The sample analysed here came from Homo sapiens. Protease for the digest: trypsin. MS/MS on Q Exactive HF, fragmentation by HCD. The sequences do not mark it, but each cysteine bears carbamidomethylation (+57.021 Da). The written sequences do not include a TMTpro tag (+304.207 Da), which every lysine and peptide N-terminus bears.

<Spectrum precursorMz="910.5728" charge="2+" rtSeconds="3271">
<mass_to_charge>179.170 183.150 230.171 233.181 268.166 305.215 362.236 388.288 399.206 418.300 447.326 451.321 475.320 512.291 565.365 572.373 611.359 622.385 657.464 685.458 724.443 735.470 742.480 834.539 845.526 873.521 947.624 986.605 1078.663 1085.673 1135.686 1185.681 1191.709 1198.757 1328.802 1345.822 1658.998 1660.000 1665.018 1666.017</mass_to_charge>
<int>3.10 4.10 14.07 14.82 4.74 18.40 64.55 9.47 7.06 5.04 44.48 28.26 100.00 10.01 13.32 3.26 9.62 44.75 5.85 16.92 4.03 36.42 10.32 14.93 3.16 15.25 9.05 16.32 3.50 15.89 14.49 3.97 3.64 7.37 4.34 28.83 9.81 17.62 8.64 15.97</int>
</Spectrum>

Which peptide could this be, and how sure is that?
* GIPIGMLVLGNK: 0.99

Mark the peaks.
475.320 b2, 362.236 b1, 622.385 y3, 447.326 a2, 735.470 y4, 1345.822 y10, 451.321 y1, 305.215 tag ion, 685.458 b4, 986.605 b7, 1085.673 b8, 873.521 b6, 834.539 y5, 1135.686 y8, 565.365 y2, 742.480 b5, 512.291 internal PIGML, 611.359 internal PIGMLV, 947.624 y6, 1198.757 b9, 399.206 internal PIGM, 657.464 a4, 268.166 internal PIG, 1328.802 y10-NH3, 1078.663 y7, 572.373 b3, 845.526 a6

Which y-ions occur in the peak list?
y1, y2, y3, y4, y5, y6, y7, y8 and y10.